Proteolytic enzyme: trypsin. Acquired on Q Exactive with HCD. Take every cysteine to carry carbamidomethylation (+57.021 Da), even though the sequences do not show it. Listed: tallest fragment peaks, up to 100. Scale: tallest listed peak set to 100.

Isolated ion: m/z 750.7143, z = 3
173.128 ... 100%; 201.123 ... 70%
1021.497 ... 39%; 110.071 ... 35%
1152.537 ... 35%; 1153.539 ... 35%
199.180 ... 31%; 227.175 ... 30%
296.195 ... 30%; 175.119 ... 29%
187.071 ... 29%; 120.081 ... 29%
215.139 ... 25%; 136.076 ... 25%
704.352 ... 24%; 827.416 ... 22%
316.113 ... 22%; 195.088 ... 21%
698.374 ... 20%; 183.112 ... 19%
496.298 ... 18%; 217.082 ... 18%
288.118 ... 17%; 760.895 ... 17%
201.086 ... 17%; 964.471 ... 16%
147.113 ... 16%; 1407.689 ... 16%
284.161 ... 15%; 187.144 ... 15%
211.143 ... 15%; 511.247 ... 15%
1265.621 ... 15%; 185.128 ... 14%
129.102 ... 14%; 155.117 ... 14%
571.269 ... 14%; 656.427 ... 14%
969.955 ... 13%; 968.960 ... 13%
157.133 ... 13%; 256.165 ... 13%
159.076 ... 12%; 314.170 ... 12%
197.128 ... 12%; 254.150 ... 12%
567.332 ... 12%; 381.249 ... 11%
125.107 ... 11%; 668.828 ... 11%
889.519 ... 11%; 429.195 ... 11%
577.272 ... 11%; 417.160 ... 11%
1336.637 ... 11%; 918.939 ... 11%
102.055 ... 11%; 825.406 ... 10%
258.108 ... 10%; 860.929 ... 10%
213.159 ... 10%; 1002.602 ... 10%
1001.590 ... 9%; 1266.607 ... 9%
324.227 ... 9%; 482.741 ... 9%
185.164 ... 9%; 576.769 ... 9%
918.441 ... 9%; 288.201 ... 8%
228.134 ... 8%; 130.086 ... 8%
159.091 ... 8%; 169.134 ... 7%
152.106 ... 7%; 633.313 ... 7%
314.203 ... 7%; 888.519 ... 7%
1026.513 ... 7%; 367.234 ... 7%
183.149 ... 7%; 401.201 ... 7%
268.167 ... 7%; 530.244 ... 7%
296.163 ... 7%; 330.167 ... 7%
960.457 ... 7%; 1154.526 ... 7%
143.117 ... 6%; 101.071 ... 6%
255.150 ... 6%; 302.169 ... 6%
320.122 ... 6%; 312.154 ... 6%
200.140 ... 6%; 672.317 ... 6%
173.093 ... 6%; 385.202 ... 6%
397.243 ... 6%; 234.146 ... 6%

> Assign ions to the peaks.
175.119: y1 +R; 288.201: y2 +L; 496.298: y4 +HA; 567.332: y5 +A; 698.374: y6 +M; 827.416: y7 +E; 964.471: y8 +H; 482.741: y8 2+; 1021.497: y9 +G; 511.247: y9 2+; 1152.537: y10 +M; 576.769: y10 2+; 1265.621: y11 +I; 633.313: y11 2+; 1336.637: y12 +A; 668.828: y12 2+; 1407.689: y13 +A; 704.352: y13 2+; 760.895: y14 2+ +I; 825.406: y15 2+ +E; 860.929: y16 2+ +A; 918.441: y17 2+ +D; 968.960: y18 2+ +T; 201.123: b2 +LS; 314.203: b3 +L; 960.457: y18-NH3 2+; 183.112: b2-H2O; 296.195: b3-H2O; 397.243: b4-H2O; 173.128: a2; 157.133: IA-CO internal; 159.076: DA-CO internal; 185.128: IA internal; 187.071: DA internal; 187.144: LT-CO internal; 195.088: GH internal; 197.128: LT-H2O internal; 201.086: AE internal; 215.139: LT internal; 217.082: TD internal; 256.165: IAA internal; 284.161: SLT-H2O internal; 288.118: TDA internal; 302.169: SLT internal; 312.154: LTD-H2O internal; 314.170: AEI internal; 316.113: DAE internal; 330.167: LTD internal; 385.202: AEIA internal; 401.201: LTDA internal; 417.160: TDAE internal; 429.195: DAEI internal; 102.055: E immonium; 110.071: H immonium; 577.272: y10 2+ M+1; 918.939: y17 2+ M+1; 1153.539: y10 M+1

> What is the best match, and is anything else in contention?
1. LSLTDAEIAAIMGHEMAHALR, probability 99%